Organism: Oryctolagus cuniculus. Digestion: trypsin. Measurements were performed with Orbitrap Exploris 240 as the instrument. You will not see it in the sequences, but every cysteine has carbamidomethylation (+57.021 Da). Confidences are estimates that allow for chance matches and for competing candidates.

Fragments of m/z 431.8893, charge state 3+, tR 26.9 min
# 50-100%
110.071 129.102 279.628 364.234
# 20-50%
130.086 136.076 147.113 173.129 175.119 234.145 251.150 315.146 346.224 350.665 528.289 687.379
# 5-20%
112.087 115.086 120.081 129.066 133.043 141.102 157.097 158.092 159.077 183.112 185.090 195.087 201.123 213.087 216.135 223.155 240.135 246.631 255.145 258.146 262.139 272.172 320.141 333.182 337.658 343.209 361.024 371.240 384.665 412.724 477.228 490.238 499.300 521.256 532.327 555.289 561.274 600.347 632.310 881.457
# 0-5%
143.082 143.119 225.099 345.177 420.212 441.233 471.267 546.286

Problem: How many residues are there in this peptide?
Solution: A total of 12 residues.

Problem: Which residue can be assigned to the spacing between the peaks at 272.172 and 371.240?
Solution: Gap of 99.068 observed, consistent with residue mass 99.068 for valine (V).

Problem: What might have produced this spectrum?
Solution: SPDLGHSTQVPR
Match confidence: 99%

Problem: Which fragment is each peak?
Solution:
mz,ion
110.07,imm. H
175.12,y1
687.38,y6
272.17,y2
255.15,y2-NH3
157.10,a2
600.35,y5
555.29,y10^2
185.09,b2
499.30,y4
112.09,imm. R-NH3
881.46,y8
412.72,y7^2
371.24,y3
158.09,y1-NH3
546.29,y10-H2O^2
441.23,y8^2

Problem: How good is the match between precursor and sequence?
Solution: Referenced to the computed m/z of 431.8897, the error is -1.0 ppm.

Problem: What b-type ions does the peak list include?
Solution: b2.

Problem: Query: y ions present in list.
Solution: y1, y2, y3, y4, y5, y6, y7, y8 and y10.

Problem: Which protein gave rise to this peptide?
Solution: Phosphofurin acidic cluster sorting protein 1 (PACS1, A0A5F9DF76), residues 505 to 516.